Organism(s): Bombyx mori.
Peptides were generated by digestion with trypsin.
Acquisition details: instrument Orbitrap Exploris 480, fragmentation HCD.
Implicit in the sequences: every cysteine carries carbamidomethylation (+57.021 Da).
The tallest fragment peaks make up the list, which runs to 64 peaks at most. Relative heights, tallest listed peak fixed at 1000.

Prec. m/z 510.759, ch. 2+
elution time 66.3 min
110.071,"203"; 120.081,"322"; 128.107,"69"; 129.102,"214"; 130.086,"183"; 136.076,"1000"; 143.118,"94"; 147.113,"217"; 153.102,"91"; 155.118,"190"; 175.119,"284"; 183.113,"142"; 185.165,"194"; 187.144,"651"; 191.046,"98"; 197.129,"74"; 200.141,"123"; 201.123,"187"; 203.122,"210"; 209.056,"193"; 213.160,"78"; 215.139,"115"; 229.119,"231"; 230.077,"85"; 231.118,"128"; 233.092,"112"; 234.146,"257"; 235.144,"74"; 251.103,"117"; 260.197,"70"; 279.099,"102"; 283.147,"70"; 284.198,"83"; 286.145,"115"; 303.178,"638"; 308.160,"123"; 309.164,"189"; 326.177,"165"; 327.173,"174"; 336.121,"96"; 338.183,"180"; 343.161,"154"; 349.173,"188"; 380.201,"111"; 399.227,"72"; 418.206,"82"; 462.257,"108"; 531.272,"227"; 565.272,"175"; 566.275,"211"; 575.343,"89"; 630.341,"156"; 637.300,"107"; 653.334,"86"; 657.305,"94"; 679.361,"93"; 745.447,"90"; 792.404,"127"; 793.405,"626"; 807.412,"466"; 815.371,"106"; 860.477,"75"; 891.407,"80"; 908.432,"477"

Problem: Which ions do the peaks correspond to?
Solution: 120.081 (F immonium), 175.119 (y1), 201.123 (a2), 229.119 (b2), 303.178 (y2), 343.161 (b3), 418.206 (y3), 565.272 (y4), 792.404 (y6)

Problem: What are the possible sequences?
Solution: IDNLFDQR (confidence 0.99)